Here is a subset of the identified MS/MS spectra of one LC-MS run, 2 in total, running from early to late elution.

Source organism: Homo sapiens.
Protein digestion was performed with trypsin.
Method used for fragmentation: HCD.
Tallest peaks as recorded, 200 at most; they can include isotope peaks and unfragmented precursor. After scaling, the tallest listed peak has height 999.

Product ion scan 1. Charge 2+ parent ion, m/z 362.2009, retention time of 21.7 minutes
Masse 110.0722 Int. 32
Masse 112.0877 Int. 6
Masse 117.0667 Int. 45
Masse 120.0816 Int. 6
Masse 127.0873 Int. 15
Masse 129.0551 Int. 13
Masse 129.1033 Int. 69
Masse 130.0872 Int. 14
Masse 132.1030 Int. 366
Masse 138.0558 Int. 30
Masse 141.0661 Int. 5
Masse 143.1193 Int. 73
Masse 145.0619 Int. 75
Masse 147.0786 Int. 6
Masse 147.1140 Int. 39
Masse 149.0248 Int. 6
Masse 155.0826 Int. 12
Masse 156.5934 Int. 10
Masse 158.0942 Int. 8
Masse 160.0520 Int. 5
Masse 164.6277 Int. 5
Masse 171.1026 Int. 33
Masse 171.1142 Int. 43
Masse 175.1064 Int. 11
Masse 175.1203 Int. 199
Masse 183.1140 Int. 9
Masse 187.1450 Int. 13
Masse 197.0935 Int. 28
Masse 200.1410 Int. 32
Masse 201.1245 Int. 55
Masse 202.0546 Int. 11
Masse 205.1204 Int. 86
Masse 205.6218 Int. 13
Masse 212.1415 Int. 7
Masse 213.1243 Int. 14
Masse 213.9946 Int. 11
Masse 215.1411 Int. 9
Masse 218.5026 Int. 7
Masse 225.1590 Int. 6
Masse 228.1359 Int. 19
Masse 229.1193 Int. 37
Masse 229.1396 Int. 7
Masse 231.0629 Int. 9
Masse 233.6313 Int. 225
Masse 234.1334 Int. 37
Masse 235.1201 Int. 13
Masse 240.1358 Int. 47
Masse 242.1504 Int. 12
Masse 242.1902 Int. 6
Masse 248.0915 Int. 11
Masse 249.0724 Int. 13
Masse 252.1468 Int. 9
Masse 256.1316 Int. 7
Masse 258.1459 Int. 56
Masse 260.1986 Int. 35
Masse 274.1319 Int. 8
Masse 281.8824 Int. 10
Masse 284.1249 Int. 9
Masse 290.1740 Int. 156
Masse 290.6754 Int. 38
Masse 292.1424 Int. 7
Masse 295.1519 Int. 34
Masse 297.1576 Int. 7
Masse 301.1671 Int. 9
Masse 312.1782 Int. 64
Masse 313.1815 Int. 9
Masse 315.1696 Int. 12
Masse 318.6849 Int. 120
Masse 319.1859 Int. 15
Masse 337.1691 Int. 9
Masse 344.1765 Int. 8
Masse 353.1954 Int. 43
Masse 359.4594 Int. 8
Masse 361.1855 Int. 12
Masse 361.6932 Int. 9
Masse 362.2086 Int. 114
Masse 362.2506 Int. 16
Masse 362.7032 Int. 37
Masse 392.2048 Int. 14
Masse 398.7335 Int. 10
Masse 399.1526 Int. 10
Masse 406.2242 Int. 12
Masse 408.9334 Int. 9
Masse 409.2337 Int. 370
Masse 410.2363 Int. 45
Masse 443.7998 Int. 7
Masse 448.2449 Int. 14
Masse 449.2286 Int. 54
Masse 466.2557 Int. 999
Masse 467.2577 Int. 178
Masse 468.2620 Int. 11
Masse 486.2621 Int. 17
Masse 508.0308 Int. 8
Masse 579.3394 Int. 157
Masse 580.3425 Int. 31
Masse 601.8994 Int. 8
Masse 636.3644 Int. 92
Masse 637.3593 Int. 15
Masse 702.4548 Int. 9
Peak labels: 175.1203 (y1), 312.1782 (y2), 409.2337 (y3), 466.2557 (y4), 233.6313 (y4^2+), 579.3394 (y5), 290.1740 (y5^2+), 636.3644 (y6), 318.6849 (y6^2+), 145.0619 (b2), 258.1459 (b3), 315.1696 (b4), 158.0942 (y1-NH3), 295.1519 (y2-NH3), 392.2048 (y3-NH3), 448.2449 (y4-H2O), 449.2286 (y4-NH3), 240.1358 (b3-H2O), 297.1576 (b4-H2O), 117.0667 (a2), 353.1954 (precursor-H2O^2+), 127.0873 (int. GP-CO), 143.1193 (int. GL-CO), 155.0826 (int. GP), 171.1142 (int. GL), 228.1359 (int. GLG), 235.1201 (int. PH), 292.1424 (int. GPH), 110.0722 (imm. H), 112.0877 (imm. R-NH3), 229.1396 (int. GLG iso1), 234.1334 (y4^2+ iso1), 290.6754 (y5^2+ iso1), 313.1815 (y2 iso1), 319.1859 (y6^2+ iso1), 410.2363 (y3 iso1), 467.2577 (y4 iso1), 468.2620 (y4 iso2), 580.3425 (y5 iso1)
Suggested sequence: SGLGPHR, very high, 99%
Intensity explained: 71%
Taxon: Homo sapiens
Neutral mass: 722.387 Da

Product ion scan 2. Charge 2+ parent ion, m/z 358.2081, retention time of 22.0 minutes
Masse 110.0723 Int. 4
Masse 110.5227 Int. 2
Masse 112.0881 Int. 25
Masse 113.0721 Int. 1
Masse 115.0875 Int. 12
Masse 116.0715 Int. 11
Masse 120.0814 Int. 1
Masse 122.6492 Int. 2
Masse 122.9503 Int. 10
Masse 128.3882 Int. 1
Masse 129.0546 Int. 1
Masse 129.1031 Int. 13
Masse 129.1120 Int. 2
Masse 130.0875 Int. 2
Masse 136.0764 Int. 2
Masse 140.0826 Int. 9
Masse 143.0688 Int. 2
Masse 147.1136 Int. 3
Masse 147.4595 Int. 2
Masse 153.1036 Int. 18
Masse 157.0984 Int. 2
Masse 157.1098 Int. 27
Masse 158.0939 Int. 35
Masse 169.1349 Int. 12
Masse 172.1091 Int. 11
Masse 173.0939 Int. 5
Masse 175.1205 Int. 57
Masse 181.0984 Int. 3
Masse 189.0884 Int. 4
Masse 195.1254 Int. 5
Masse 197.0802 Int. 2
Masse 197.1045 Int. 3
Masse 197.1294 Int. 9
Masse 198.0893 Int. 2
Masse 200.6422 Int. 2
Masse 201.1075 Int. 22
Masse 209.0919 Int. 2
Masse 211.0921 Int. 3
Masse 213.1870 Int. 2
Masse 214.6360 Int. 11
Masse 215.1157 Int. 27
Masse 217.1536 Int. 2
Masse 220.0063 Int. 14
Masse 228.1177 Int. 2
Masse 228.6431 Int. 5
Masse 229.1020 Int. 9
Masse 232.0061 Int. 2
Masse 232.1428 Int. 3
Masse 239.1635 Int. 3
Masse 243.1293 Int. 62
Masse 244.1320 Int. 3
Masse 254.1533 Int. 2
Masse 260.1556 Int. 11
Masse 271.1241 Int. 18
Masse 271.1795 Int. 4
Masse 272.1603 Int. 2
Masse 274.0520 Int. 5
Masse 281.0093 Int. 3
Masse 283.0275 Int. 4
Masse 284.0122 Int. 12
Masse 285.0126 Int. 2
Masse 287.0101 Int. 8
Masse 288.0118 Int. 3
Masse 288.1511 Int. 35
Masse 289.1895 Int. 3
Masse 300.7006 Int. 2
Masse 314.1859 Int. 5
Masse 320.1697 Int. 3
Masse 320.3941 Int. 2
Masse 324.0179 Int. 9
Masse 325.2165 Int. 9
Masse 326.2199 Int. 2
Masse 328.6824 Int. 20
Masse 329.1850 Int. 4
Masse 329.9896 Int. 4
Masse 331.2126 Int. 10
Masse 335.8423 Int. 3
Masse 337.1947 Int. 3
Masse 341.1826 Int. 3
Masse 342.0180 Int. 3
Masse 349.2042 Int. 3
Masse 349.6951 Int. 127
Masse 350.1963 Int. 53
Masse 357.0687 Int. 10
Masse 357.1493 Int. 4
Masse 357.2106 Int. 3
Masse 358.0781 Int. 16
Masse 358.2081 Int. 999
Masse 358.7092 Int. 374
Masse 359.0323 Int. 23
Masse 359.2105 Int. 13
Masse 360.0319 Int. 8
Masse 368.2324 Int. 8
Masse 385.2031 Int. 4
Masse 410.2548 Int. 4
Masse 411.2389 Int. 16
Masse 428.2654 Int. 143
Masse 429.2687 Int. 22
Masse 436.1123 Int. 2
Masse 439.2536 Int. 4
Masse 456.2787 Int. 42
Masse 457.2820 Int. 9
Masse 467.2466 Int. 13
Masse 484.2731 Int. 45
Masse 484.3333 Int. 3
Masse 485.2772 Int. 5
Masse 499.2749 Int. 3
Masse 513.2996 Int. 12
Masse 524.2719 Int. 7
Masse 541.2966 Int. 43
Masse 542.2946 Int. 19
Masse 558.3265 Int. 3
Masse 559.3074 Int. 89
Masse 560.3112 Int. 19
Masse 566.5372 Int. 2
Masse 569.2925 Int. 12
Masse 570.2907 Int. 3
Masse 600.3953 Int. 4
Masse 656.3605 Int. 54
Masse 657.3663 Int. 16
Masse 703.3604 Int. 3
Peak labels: 175.1205 (y1), 232.1428 (y2), 331.2126 (y3), 428.2654 (y4), 214.6360 (y4^2+), 559.3074 (y5), 288.1511 (b2), 385.2031 (b3), 484.2731 (b4), 541.2966 (b5), 157.1098 (y1-H2O), 158.0939 (y1-NH3), 215.1157 (y2-NH3), 314.1859 (y3-NH3), 410.2548 (y4-H2O), 411.2389 (y4-NH3), 271.1241 (b2-NH3), 467.2466 (b4-NH3), 524.2719 (b5-NH3), 260.1556 (a2), 456.2787 (a4), 513.2996 (a5), 349.2042 (precursor-H2O^2+), 349.6951 (precursor-NH3^2+), 358.2081 (precursor^2+), 129.1031 (int. VG-CO), 157.0984 (int. VG), 169.1349 (int. PV-CO), 197.1294 (int. PV), 201.1075 (int. MP-CO), 229.1020 (int. MP), 254.1533 (int. PVG), 112.0881 (imm. R-NH3), 350.1963 (precursor-NH3^2+ iso1), 358.7092 (precursor^2+ iso1), 359.2105 (precursor^2+ iso2), 429.2687 (y4 iso1), 457.2820 (a4 iso1), 485.2772 (b4 iso1), 560.3112 (y5 iso1)
Suggested sequence: RMPVGR, very high, 98%
Intensity explained: 82%
Taxon: Homo sapiens
Neutral mass: 714.402 Da